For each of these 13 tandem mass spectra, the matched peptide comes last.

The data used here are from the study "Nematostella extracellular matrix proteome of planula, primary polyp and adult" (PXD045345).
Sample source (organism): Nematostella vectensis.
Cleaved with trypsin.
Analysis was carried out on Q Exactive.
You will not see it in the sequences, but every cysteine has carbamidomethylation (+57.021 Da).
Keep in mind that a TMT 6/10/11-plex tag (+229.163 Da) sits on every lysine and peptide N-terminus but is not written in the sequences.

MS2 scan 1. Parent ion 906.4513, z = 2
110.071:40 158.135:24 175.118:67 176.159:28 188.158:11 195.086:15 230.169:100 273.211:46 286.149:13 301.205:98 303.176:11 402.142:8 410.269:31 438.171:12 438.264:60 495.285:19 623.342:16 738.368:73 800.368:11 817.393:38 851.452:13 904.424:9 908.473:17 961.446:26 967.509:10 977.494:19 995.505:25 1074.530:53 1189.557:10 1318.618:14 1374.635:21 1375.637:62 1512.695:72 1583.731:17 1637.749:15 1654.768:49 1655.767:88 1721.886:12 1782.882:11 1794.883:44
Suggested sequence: AHGQDLGSPGSCIQR
Confidence: 0.99
Next best: -
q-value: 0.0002
Fragment matches: 175.118 is y1 | 303.176 is y2 | 817.393 is y7 | 904.424 is y8 | 961.446 is y9 | 1074.530 is y10 | 1189.557 is y11 | 1374.635 is y13 | 301.205 is b1 | 438.264 is b2 | 495.285 is b3 | 623.342 is b4 | 738.368 is b5 | 851.452 is b6 | 908.473 is b7 | 995.505 is b8 | 286.149 is y2-NH3 | 800.368 is y7-NH3 | 977.494 is b8-H2O | 273.211 is a1 | 410.269 is a2 | 967.509 is a8 | 195.086 is int(HG) | 402.142 is int(PGSC) | 438.171 is int(HGQD) | 110.071 is imm H | 230.169 is tag ion

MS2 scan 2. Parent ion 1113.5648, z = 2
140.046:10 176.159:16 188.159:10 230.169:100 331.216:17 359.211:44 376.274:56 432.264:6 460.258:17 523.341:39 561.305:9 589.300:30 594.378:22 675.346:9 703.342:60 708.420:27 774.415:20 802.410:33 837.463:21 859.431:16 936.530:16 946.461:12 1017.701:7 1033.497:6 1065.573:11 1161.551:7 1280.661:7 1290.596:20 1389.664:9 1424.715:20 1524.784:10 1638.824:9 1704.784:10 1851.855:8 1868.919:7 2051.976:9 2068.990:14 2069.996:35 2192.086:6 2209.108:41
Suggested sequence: ETENVGSSQEVENAFK
Confidence: 0.99
Next best: -
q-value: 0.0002
Fragment matches: 376.274 is y1 | 523.341 is y2 | 594.378 is y3 | 708.420 is y4 | 837.463 is y5 | 936.530 is y6 | 1065.573 is y7 | 1280.661 is y9 | 1424.715 is y11 | 359.211 is b1 | 460.258 is b2 | 589.300 is b3 | 703.342 is b4 | 802.410 is b5 | 859.431 is b6 | 946.461 is b7 | 1033.497 is b8 | 1161.551 is b9 | 1290.596 is b10 | 1389.664 is b11 | 675.346 is y10-H2O^2+ | 331.216 is a1 | 432.264 is a2 | 561.305 is a3 | 774.415 is a5 | 230.169 is tag ion

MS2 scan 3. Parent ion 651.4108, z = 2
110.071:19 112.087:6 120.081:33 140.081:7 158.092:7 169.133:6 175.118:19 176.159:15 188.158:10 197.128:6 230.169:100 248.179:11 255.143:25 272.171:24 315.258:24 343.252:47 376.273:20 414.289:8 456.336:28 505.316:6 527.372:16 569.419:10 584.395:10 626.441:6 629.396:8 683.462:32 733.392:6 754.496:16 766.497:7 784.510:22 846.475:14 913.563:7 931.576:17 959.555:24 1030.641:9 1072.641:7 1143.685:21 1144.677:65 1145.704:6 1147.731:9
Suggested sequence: LIINTFVPR
Confidence: 0.99
Next best: -
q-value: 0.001
Fragment matches: 175.118 is y1 | 272.171 is y2 | 733.392 is y6 | 846.475 is y7 | 959.555 is y8 | 343.252 is b1 | 456.336 is b2 | 569.419 is b3 | 683.462 is b4 | 784.510 is b5 | 931.576 is b6 | 1030.641 is b7 | 158.092 is y1-NH3 | 255.143 is y2-NH3 | 766.497 is b5-H2O | 913.563 is b6-H2O | 315.258 is a1 | 169.133 is int(VP-CO) | 197.128 is int(VP) | 112.087 is imm R-NH3 | 120.081 is imm F | 230.169 is tag ion

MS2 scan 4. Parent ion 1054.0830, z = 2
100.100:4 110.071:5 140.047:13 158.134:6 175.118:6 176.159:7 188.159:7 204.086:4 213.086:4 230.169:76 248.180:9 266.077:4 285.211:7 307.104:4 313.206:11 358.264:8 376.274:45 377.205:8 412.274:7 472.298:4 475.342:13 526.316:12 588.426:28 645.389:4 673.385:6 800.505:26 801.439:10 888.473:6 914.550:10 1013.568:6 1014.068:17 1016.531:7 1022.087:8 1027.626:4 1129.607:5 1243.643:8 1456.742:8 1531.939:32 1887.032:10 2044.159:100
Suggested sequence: M(+15.99)VNFQSQLNPDLVK
Confidence: 0.99
Next best: -
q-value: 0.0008
Fragment matches: 376.274 is y1 | 475.342 is y2 | 588.426 is y3 | 800.505 is y5 | 914.550 is y6 | 1027.626 is y7 | 377.205 is b1 | 358.264 is y1-H2O | 412.274 is b2-CH4SO | 526.316 is b3-CH4SO | 673.385 is b4-CH4SO | 801.439 is b5-CH4SO | 888.473 is b6-CH4SO | 1016.531 is b7-CH4SO | 1022.087 is precursor-CH4SO^2+ | 230.169 is tag ion

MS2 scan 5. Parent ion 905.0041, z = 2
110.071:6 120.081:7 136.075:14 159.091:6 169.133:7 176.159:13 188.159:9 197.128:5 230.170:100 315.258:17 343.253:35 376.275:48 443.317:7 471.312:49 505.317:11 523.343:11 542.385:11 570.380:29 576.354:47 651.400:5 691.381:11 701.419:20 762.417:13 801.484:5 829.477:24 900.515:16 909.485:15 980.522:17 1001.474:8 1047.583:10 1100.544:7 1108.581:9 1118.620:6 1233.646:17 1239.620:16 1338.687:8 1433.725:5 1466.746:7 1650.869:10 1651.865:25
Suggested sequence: LQVMQAFADAEK
Confidence: 0.99
Next best: -
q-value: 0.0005
Fragment matches: 376.275 is y1 | 505.317 is y2 | 576.354 is y3 | 691.381 is y4 | 762.417 is y5 | 909.485 is y6 | 980.522 is y7 | 1108.581 is y8 | 1239.620 is y9 | 1338.687 is y10 | 1466.746 is y11 | 343.253 is b1 | 471.312 is b2 | 570.380 is b3 | 701.419 is b4 | 829.477 is b5 | 900.515 is b6 | 1047.583 is b7 | 1118.620 is b8 | 1233.646 is b9 | 1433.725 is b11 | 315.258 is a1 | 443.317 is a2 | 542.385 is a3 | 801.484 is a5 | 120.081 is imm F | 230.170 is tag ion

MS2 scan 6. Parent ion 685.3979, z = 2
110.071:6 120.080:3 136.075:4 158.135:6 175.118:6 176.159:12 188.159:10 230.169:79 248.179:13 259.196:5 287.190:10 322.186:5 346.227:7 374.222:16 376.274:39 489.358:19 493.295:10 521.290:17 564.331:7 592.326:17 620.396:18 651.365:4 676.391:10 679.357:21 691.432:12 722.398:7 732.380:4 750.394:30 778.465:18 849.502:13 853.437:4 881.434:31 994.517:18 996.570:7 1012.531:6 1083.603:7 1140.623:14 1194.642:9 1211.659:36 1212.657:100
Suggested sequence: GSFASAMLK
Confidence: 0.99
Next best: -
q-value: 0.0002
Fragment matches: 376.274 is y1 | 489.358 is y2 | 620.396 is y3 | 691.432 is y4 | 778.465 is y5 | 849.502 is y6 | 996.570 is y7 | 1083.603 is y8 | 287.190 is b1 | 374.222 is b2 | 521.290 is b3 | 592.326 is b4 | 679.357 is b5 | 750.394 is b6 | 881.434 is b7 | 994.517 is b8 | 732.380 is b6-H2O | 259.196 is a1 | 493.295 is a3 | 564.331 is a4 | 651.365 is a5 | 722.398 is a6 | 853.437 is a7 | 676.391 is precursor-H2O^2+ | 120.080 is imm F | 230.169 is tag ion

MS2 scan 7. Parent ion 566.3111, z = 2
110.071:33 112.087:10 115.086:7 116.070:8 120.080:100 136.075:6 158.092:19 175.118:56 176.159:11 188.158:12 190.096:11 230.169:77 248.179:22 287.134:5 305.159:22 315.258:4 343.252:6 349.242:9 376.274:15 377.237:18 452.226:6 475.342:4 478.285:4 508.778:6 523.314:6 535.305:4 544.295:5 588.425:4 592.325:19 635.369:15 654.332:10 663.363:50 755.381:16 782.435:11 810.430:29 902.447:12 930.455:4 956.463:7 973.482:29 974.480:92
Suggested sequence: FTGGAFFR
Confidence: 0.99
Next best: -
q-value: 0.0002
Fragment matches: 175.118 is y1 | 654.332 is y6 | 755.381 is y7 | 377.237 is b1 | 478.285 is b2 | 535.305 is b3 | 592.325 is b4 | 663.363 is b5 | 810.430 is b6 | 158.092 is y1-NH3 | 305.159 is y2-NH3 | 452.226 is y3-NH3 | 349.242 is a1 | 635.369 is a5 | 782.435 is a6 | 287.134 is int(TGGA) | 112.087 is imm R-NH3 | 120.080 is imm F | 230.169 is tag ion

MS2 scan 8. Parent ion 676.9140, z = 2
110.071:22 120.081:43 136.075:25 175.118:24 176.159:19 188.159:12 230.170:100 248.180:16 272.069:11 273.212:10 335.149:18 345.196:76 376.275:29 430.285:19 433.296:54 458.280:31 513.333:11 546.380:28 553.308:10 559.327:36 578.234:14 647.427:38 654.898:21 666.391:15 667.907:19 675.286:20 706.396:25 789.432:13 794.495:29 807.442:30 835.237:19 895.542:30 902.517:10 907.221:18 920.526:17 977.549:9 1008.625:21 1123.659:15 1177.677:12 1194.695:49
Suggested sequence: DLTFTLGK
Confidence: 0.99
Next best: -
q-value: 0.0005
Fragment matches: 376.275 is y1 | 433.296 is y2 | 546.380 is y3 | 647.427 is y4 | 794.495 is y5 | 895.542 is y6 | 1008.625 is y7 | 345.196 is b1 | 458.280 is b2 | 559.327 is b3 | 706.396 is b4 | 807.442 is b5 | 920.526 is b6 | 977.549 is b7 | 789.432 is b5-H2O | 902.517 is b6-H2O | 430.285 is a2 | 667.907 is precursor-H2O^2+ | 120.081 is imm F | 230.170 is tag ion

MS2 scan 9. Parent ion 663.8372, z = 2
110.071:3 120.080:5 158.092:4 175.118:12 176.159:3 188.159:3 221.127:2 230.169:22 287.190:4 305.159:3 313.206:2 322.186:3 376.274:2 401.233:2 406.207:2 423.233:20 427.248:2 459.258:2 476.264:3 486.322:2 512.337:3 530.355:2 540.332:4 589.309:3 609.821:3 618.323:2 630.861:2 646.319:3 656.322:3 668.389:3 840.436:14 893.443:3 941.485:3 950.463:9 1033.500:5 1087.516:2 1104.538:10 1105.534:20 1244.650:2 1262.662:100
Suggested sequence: M(+15.99)GGIQGDTFR
Confidence: 0.99
Next best: -
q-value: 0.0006
Fragment matches: 175.118 is y1 | 322.186 is y2 | 423.233 is y3 | 893.443 is y8 | 950.463 is y9 | 158.092 is y1-NH3 | 305.159 is y2-NH3 | 406.207 is y3-NH3 | 427.248 is b3-CH4SO | 540.332 is b4-CH4SO | 668.389 is b5-CH4SO | 840.436 is b7-CH4SO | 941.485 is b8-CH4SO | 120.080 is imm F | 230.169 is tag ion

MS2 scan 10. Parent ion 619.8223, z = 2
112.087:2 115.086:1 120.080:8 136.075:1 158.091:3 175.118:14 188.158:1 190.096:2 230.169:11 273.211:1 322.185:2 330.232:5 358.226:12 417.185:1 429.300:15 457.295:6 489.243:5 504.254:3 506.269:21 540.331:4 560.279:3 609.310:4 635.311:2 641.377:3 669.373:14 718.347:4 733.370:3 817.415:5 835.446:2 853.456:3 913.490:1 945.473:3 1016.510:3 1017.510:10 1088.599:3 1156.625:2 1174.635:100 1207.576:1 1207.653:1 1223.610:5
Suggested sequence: QVM(+15.99)EPSFR
Confidence: 0.99
Next best: -
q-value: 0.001
Fragment matches: 175.118 is y1 | 322.185 is y2 | 506.269 is y4 | 635.311 is y5 | 358.226 is b1 | 457.295 is b2 | 733.370 is b4 | 158.091 is y1-NH3 | 489.243 is y4-NH3 | 718.347 is y6-CH4SO | 817.415 is y7-CH4SO | 540.331 is b3-CH4SO | 669.373 is b4-CH4SO | 853.456 is b6-CH4SO | 330.232 is a1 | 429.300 is a2 | 112.087 is imm R-NH3 | 120.080 is imm F | 230.169 is tag ion

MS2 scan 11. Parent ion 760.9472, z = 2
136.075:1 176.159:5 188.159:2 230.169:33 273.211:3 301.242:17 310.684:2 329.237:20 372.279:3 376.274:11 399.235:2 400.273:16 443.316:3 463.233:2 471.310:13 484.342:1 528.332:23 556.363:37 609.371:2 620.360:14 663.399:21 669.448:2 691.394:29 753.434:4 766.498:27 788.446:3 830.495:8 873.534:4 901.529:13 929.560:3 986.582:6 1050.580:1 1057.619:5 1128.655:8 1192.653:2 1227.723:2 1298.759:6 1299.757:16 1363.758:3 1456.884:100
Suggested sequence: VAAGYPLPM(+15.99)K
Confidence: 0.99
Next best: -
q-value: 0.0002
Fragment matches: 376.274 is y1 | 620.360 is y3 | 830.495 is y5 | 1050.580 is y7 | 1192.653 is y9 | 329.237 is b1 | 400.273 is b2 | 471.310 is b3 | 528.332 is b4 | 691.394 is b5 | 788.446 is b6 | 901.529 is b7 | 556.363 is y3-CH4SO | 669.448 is y4-CH4SO | 766.498 is y5-CH4SO | 929.560 is y6-CH4SO | 986.582 is y7-CH4SO | 1057.619 is y8-CH4SO | 1128.655 is y9-CH4SO | 301.242 is a1 | 372.279 is a2 | 443.316 is a3 | 663.399 is a5 | 873.534 is a7 | 136.075 is imm Y | 230.169 is tag ion

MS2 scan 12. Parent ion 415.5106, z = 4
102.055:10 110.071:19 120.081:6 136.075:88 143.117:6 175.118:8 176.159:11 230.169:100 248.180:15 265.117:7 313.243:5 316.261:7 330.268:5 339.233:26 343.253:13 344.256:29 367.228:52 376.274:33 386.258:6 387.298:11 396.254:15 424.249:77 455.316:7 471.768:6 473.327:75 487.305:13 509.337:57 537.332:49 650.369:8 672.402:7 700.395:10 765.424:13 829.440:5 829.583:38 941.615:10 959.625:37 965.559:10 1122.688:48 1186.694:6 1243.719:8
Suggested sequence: HGLYEKPK
Confidence: 0.99
Next best: -
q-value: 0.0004
Fragment matches: 376.274 is y1 | 473.327 is y2 | 959.625 is y4 | 1122.688 is y5 | 367.228 is b1 | 424.249 is b2 | 537.332 is b3 | 700.395 is b4 | 829.440 is b5 | 1186.694 is b6 | 455.316 is y2-H2O | 941.615 is y4-H2O | 339.233 is a1 | 396.254 is a2 | 509.337 is a3 | 672.402 is a4 | 487.305 is int(EK) | 650.369 is int(YEK) | 102.055 is imm E | 110.071 is imm H | 136.075 is imm Y | 230.169 is tag ion

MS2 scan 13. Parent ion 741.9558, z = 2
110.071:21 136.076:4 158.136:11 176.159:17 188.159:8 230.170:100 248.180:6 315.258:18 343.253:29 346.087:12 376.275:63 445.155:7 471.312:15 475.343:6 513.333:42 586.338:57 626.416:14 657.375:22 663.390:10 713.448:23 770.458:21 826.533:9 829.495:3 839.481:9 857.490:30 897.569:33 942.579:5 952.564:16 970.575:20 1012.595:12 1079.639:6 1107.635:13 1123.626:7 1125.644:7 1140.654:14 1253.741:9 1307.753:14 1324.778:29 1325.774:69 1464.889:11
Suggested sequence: LQDALSLHK
Confidence: 0.99
Next best: -
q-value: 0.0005
Fragment matches: 376.275 is y1 | 513.333 is y2 | 626.416 is y3 | 713.448 is y4 | 826.533 is y5 | 897.569 is y6 | 1012.595 is y7 | 1140.654 is y8 | 343.253 is b1 | 471.312 is b2 | 586.338 is b3 | 657.375 is b4 | 770.458 is b5 | 857.490 is b6 | 970.575 is b7 | 1107.635 is b8 | 1123.626 is y8-NH3 | 839.481 is b6-H2O | 952.564 is b7-H2O | 315.258 is a1 | 829.495 is a6 | 942.579 is a7 | 1079.639 is a8 | 110.071 is imm H | 230.170 is tag ion